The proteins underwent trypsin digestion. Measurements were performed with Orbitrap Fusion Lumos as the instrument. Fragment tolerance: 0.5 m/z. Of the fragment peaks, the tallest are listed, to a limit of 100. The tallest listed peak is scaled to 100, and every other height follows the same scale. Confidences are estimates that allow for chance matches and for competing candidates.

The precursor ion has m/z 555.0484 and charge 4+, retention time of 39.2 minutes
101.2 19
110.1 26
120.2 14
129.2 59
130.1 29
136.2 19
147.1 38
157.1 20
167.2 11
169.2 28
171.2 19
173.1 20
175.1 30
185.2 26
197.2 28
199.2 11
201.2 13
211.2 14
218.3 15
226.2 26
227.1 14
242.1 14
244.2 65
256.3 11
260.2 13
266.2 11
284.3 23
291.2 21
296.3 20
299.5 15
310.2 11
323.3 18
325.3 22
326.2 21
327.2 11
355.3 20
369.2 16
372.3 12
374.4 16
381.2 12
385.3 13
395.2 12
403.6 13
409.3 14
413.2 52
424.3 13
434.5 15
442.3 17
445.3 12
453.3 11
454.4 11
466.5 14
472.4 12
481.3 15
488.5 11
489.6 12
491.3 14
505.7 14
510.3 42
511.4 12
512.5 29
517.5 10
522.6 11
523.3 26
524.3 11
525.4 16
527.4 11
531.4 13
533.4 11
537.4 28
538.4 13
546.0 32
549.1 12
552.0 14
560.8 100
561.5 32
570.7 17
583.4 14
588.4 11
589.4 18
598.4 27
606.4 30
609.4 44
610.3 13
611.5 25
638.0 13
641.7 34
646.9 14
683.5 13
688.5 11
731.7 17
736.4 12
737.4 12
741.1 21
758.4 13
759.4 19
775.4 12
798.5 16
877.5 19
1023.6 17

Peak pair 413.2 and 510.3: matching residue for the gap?
The observed gap, 97.1, agrees with the residue mass of proline (P), 97.1.

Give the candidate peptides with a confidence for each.
SPVEPVQSTATPPKAEPEKPK (0.99)

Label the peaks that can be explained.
{"147.1": "y_1", "244.2": "y_2", "372.3": "y_3", "598.4": "y_5", "798.5": "y_7", "1023.6": "y_9", "560.8": "y_10++", "611.5": "y_11++", "741.1": "y_14++", "413.2": "b_4", "510.3": "b_5", "609.4": "b_6", "129.2": "y_1-H2O", "226.2": "y_2-H2O", "167.2": "b_2-H2O", "266.2": "b_3-H2O", "395.2": "b_4-H2O", "157.1": "a_2", "256.3": "a_3", "511.4": "b_5 isotope", "610.3": "b_6 isotope"}

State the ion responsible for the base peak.
At m/z 560.8 the ion is y_10++, which denotes the last 10 residues (PPKAEPEKPK), charge 2+.

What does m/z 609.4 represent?
The annotation at m/z 609.4 is b_6, which stands for the first 6 residues (SPVEPV), charge 1+.